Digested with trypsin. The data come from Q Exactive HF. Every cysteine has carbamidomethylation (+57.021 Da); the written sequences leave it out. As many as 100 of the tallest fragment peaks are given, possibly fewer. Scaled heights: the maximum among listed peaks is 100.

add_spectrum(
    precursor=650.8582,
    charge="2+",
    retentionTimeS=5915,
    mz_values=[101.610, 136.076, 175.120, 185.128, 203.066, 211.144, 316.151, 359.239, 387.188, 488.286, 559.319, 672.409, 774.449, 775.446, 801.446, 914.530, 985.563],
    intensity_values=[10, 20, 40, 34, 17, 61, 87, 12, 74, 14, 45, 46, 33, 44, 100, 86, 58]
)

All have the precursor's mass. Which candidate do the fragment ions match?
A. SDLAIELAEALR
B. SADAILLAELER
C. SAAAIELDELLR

A, peptide SDLAIELAEALR.

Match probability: 99%
Explained peaks: 175.120 [y1] | 185.128 [internal LA] | 203.066 [b2] | 316.151 [b3] | 359.239 [y3] | 387.188 [b4] | 488.286 [y4] | 559.319 [y5] | 672.409 [y6] | 801.446 [y7] | 914.530 [y8] | 985.563 [y9]